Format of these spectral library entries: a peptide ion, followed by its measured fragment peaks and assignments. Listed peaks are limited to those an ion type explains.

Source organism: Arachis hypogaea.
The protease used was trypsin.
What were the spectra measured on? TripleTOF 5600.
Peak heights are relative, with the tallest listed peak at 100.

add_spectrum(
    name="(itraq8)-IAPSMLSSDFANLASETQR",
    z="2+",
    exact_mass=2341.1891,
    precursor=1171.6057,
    data=[
    (1425.64, 9, "y13"),
    (1338.61, 4, "y12"),
    (1234.59, 4, "y11-NH3"),
    (1206.62, 4, "b9"),
    (1162.59, 4, "p-H2O²⁺"),
    (1136.58, 18, "y10"),
    (804.43, 8, "y7"),
    (691.34, 11, "y6"),
    (620.30, 4, "y5"),
    (603.27, 5, "y5-NH3"),
    (489.33, 71, "b2"),
    (461.35, 9, "a2"),
    (418.30, 100, "b1"),
    (404.22, 6, "y3"),
    (390.30, 20, "a1"),
    (175.12, 11, "y1")
]
)
Assignment confidence: 99%

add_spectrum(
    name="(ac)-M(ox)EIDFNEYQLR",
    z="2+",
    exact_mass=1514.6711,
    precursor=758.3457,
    data=[
    (1326.64, 14, "y10"),
    (1308.61, 10, "y10-H2O"),
    (1197.59, 20, "y9"),
    (1084.52, 79, "y8"),
    (969.48, 26, "y7"),
    (822.40, 36, "y6"),
    (708.37, 13, "y5"),
    (579.33, 26, "y4"),
    (432.18, 16, "b3"),
    (416.25, 13, "y3"),
    (404.19, 12, "a3"),
    (319.10, 35, "b2"),
    (288.20, 18, "y2"),
    (190.05, 100, "b1"),
    (175.12, 25, "y1"),
    (136.08, 26, "imm Y")
]
)
Assignment confidence: 99%